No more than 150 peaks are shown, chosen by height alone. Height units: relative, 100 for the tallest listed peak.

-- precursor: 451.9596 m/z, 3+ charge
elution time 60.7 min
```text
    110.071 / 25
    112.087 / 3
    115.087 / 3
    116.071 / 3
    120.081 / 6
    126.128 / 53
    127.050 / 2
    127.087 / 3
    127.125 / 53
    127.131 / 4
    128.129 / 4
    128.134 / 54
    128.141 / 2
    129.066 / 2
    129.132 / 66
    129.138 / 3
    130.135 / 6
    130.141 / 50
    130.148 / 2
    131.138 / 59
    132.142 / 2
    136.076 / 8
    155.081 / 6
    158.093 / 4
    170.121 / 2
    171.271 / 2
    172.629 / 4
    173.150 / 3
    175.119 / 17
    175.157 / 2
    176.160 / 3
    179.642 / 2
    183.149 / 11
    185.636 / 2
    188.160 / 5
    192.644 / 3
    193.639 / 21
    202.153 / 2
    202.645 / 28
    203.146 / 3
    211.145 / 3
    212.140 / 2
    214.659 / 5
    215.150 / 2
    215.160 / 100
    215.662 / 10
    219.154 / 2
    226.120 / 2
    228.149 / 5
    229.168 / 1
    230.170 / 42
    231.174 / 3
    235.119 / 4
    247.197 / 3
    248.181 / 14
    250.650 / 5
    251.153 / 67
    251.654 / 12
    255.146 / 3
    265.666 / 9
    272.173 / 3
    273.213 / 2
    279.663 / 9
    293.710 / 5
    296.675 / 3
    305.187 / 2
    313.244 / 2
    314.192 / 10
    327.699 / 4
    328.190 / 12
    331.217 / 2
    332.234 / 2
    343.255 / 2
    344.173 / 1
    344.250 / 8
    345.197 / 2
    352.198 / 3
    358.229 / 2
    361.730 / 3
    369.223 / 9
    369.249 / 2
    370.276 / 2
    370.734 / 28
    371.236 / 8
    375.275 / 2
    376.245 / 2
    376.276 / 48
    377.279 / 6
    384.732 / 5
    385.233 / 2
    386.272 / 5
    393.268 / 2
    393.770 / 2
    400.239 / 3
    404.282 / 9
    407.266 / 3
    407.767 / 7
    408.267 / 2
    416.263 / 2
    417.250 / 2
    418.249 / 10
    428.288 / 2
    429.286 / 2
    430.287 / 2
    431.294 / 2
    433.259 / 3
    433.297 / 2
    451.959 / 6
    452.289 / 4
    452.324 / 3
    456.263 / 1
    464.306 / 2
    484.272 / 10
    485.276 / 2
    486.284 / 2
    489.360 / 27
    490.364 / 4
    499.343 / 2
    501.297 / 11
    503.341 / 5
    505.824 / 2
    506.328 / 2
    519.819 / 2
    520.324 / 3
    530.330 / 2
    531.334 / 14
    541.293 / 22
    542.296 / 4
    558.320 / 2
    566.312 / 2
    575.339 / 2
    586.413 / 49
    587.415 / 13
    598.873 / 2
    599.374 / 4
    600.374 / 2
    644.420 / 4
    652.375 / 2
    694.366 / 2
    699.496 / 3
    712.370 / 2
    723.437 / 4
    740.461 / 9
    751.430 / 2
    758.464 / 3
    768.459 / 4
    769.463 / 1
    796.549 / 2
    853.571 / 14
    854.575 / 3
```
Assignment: (tmt)-RN(deam)GPLPLK(tmt), 99%
PTMs: a TMT 6/10/11-plex tag on the N-terminus, deamidation on N2 and a TMT 6/10/11-plex tag on K8
Theoretical neutral mass: 1352.8546 Da
Cleavages seen: 7 of 7
Stretches of unproven order: none
Assignments: 376.276 -> y1, 489.360 -> y2, 586.413 -> y3, 293.710 -> y3²⁺, 699.496 -> y4, 796.549 -> y5, 853.571 -> y6, 386.272 -> b1, 193.639 -> b1²⁺, 501.297 -> b2, 251.153 -> b2²⁺, 558.320 -> b3, 279.663 -> b3²⁺, 328.190 -> b4²⁺, 768.459 -> b5, 384.732 -> b5²⁺, 433.259 -> b6²⁺, 484.272 -> b2-NH3, 541.293 -> b3-NH3, 751.430 -> b5-NH3, 530.330 -> a3, 740.461 -> a5, 451.959 -> precursor³⁺, 112.087 -> imm. R-NH3, 230.170 -> tag ion, 126.128 -> reporter, 127.125 -> reporter, 127.131 -> reporter, 128.129 -> reporter, 128.134 -> reporter, 128.141 -> reporter, 129.132 -> reporter, 129.138 -> reporter, 130.135 -> reporter, 130.141 -> reporter, 130.148 -> reporter, 131.138 -> reporter, 132.142 -> reporter iso1, 231.174 -> tag ion iso1, 251.654 -> b2²⁺ iso1, 377.279 -> y1 iso1, 385.233 -> b5²⁺ iso1, 452.289 -> precursor³⁺ iso1, 485.276 -> b2-NH3 iso1, 490.364 -> y2 iso1, 542.296 -> b3-NH3 iso1, 587.415 -> y3 iso1, 769.463 -> b5 iso1, 854.575 -> y6 iso1

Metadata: Taxon: Homo sapiens. Conditions of this sample: strain: HUDEP2; material: cells; mixed conditions: wild type and HBB knockout. The peptides come from proteins digested with trypsin. Spectra were recorded on LTQ Orbitrap using HCD fragmentation.